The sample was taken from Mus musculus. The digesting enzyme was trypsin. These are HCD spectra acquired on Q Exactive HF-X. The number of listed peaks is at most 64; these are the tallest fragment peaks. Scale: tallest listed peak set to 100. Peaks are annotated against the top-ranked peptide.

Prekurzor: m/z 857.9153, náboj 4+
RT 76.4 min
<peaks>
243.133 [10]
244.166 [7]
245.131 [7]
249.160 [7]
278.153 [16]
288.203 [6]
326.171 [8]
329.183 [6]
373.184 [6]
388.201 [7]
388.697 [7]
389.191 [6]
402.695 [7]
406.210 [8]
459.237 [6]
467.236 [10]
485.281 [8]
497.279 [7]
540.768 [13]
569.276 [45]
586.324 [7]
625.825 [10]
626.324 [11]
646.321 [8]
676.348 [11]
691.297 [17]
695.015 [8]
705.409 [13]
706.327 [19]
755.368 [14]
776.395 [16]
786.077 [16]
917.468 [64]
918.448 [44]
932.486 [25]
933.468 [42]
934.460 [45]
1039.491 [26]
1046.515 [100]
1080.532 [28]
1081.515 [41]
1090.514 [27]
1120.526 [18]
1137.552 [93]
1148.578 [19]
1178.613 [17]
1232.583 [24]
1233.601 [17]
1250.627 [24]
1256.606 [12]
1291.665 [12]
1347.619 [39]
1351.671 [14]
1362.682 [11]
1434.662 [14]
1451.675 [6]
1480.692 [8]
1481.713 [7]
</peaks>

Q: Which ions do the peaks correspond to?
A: {"LE internal": 243.133, "y2": 278.153, "b3": 373.184, "y3-18": 388.201, "y3-17": 389.191, "b8^2+": 402.695, "y3": 406.210, "b9^2+": 459.237, "y7^2+": 467.236, "y8^2+": 540.768, "y4": 569.276, "y10^2+": 625.825, "y10^2+ isotope": 626.324, "y11^2+": 676.348, "b7": 691.297, "y5": 706.327, "b9": 917.468, "y7": 933.468, "b19^2+": 1039.491, "b10": 1046.515, "y8": 1080.532, "b20-17^2+": 1081.515, "y19-17^2+": 1090.514, "y9-17": 1120.526, "y9": 1137.552, "b11": 1232.583, "y10-17": 1233.601, "y10": 1250.627, "y21^2+": 1256.606, "b12": 1347.619, "y11": 1351.671, "b13": 1434.662}

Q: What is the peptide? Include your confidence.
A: SERSSSGLLEWDSKSDALETLGFLNHYQMK
Confidence: high

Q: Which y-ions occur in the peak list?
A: y2, y3, y4, y5, y7, y8, y9, y10, y11 and y21.